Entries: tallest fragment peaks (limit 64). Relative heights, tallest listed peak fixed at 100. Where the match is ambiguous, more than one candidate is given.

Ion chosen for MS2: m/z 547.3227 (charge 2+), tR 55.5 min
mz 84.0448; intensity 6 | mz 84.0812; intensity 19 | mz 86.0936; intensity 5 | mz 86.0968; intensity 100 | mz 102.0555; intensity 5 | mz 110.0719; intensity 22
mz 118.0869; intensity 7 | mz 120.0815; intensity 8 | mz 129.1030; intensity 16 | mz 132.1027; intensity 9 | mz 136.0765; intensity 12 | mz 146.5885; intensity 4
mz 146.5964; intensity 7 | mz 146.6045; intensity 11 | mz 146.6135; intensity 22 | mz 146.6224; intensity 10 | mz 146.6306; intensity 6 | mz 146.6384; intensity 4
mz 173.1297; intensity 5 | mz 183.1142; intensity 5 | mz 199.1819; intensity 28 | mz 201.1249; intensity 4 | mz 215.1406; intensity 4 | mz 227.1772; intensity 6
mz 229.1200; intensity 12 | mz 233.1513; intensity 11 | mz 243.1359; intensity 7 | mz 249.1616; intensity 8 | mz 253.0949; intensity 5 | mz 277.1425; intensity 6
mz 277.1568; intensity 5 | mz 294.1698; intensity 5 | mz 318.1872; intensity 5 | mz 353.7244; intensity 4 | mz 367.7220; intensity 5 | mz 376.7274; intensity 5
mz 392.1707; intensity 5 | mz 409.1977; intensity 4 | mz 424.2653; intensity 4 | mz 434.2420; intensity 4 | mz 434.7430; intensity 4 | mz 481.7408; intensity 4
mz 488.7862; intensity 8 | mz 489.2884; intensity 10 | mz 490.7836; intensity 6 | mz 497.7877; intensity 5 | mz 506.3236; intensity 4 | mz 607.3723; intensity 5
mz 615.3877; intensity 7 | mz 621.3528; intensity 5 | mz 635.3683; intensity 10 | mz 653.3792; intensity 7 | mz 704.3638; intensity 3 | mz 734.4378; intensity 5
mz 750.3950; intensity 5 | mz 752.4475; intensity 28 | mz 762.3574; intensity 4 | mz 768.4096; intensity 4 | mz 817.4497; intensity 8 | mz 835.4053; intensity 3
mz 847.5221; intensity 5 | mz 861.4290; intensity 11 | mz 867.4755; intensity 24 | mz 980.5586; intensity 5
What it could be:
1. LLDHRVLEV (0.99)
PTMs: none | Chemical formula: C49H84N14O14 | Explained intensity: 59% | Bonds covered: 8 of 8 | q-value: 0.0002 | From protein: Plakophilin-4 (PKP4, Q99569) | Protein positions: 578-586 | Measured neutral mass: 1092.631 Da
Ion assignments:
86.0968  Imm-L/I
752.4475  y(6)
199.1819  a(2)
867.4755  y(7)
110.0719  Imm-H
229.1200  y(2)-H2O
489.2884  b(8)^2+ isotope
635.3683  b(5)
488.7862  b(8)^2+
615.3877  y(5)
243.1359  internal-LE
118.0869  y(1)
490.7836  y(8)^2+
84.0448  Imm-E-H2O
227.1772  b(2)
102.0555  Imm-E
294.1698  internal-HR
734.4378  b(6)
847.5221  b(7)
318.1872  b(5)^2+
367.7220  b(6)^2+
607.3723  a(5)
253.0949  internal-DH
980.5586  y(8)
376.7274  y(6)^2+
434.7430  y(7)^2+ isotope
215.1406  internal-LE-CO
434.2420  y(7)^2+
409.1977  internal-DHR
506.3236  internal-HRVL
424.2653  b(7)^2+

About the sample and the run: The sample was sourced from Homo sapiens. Sample conditions: run type: fraction series; strain: SK-N-MC expressing HLA-A*02:01; material: cells; health: Ewing sarcoma; treatment: interferon gamma; dose: 100 IU/mL; time: 24 h; extract: HLA class I peptides (bb7.2 immunoprecipitation); fraction: 1. The samples were not digested with a protease. Setup: Orbitrap Fusion, HCD.